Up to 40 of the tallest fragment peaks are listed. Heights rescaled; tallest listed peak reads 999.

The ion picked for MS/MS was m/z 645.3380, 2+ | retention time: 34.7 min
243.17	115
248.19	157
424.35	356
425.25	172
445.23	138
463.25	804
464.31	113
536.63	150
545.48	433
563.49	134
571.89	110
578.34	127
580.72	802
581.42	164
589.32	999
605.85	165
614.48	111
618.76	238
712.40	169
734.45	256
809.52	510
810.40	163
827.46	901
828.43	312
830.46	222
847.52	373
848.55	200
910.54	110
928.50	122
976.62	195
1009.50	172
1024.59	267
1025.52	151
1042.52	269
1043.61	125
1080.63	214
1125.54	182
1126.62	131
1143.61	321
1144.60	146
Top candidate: EALELRDTNTK
Match probability: 0.99
Could also be: none
Formula: C53H92N16O21; Calculated mass: 1288.6623 Da; Share of listed intensity explained: 70%; Protein's organism: Mesomycoplasma hyopneumoniae; Measured neutral mass: 1288.661 Da
Fragment ions: 248.19 (y2); 424.35 (y7++); 445.23 (y4-H2O); 463.25 (y4); 464.31 (y4 M+1); 545.48 (y9++); 578.34 (y5); 580.72 (y10++); 712.40 (b6); 734.45 (y6); 809.52 (b7-H2O); 827.46 (b7); 828.43 (b7 M+1); 830.46 (y7-NH3); 847.52 (y7); 848.55 (y7 M+1); 910.54 (b8-H2O); 928.50 (b8); 976.62 (y8); 1024.59 (b9-H2O); 1042.52 (b9); 1043.61 (b9 M+1); 1125.54 (b10-H2O); 1143.61 (b10); 1144.60 (b10 M+1)

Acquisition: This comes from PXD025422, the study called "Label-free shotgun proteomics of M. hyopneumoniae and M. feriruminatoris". The study's record names Mesomycoplasma hyopneumoniae 232 and Mycoplasma feriruminatoris. Conditions of this sample: strain: 232; material: cells; medium: Hayflick medium without glucose with 0.5% sodium pyruvate; time: 48 h growth. Proteolytic enzyme: trypsin. Run on LTQ Orbitrap Velos, fragmented with CID. MS2 resolution: low (0.5 m/z tolerance).